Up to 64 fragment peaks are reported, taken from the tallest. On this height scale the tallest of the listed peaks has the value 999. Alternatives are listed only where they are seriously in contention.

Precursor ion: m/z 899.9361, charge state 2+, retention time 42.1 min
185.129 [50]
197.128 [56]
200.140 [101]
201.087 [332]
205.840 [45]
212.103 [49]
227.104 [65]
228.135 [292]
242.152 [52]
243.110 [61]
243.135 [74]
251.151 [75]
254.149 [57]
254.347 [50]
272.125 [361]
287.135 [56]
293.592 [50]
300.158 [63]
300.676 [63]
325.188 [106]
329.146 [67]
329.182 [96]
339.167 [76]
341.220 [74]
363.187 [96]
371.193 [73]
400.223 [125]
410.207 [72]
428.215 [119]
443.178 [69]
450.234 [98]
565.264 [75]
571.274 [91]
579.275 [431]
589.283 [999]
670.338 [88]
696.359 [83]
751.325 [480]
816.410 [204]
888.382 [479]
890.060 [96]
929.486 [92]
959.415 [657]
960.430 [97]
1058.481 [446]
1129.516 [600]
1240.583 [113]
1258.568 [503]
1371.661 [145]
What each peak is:
* 959.415 = y9
* 1129.516 = y11
* 1258.568 = y12
* 751.325 = y7
* 888.382 = y8
* 1058.481 = y10
* 579.275 = y5
* 272.125 = internal AEA
* 201.087 = internal AE
* 228.135 = b3
* 1371.661 = y13
* 400.223 = a5
* 428.215 = b5
* 200.140 = a3
* 450.234 = y4
* 670.338 = b7
* 339.167 = b4-H2O
* 565.264 = y11 2+
* 243.135 = internal IE
* 371.193 = internal VAEA
* 410.207 = b5-H2O
* 300.158 = internal VAE
* 242.152 = internal AVA
* 185.129 = internal AI
Hits:
#1 GVAEAIEAVAHGDESTSR (0.99)
Mass error: +4.6 ppm
Neutral mass: 1797.858 Da
Stretches of unproven order: G1-A3, E4-A5, G12-D13, S15-R18

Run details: Peptides were produced with trypsin as the protease. Tandem mass spectra were obtained on Q Exactive by means of HCD fragmentation.